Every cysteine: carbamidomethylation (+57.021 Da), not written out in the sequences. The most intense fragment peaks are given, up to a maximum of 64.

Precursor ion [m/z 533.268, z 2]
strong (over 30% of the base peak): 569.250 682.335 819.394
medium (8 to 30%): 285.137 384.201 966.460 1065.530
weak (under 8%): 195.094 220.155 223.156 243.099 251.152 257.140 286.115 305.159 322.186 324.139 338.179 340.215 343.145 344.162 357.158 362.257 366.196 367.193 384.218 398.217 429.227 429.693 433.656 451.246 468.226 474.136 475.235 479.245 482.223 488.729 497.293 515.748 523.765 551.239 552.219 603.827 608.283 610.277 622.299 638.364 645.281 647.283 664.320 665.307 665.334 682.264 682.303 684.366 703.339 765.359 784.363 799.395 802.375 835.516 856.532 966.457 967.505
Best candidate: VFHISCFR (prob. 0.99)
Modifications: only the fixed ones; Calculated mass: 1064.5226 Da; Intensity explained: 84%; Bond coverage: 6 of 7; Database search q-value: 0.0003; Termini: one end was not made by the enzyme
Interpreted peaks:
mz,ion
322.19,y2
482.22,y3
569.25,y4
682.34,y5
819.39,y6
966.46,y7
384.20,b3
497.29,b4
305.16,y2-17
551.24,y4-18
552.22,y4-17
664.32,y5-18
665.31,y5-17
802.38,y6-17
366.20,b3-18
1065.53,p
223.16,internal HI-28
251.15,internal HI
257.14,internal FH-28
285.14,internal FH
398.22,internal FHI

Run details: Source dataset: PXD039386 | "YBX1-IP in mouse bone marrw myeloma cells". The sample was taken from Mus musculus. Sample conditions: material: bone marrow myeloma cells; treatment: immunoprecipitation with anti-YBX1 antibody; extract: YBX1 immunoprecipitate, in-gel trypsin digest. Enzymatic digestion was performed using trypsin. Recorded with CID fragmentation (instrument: Q Exactive HF).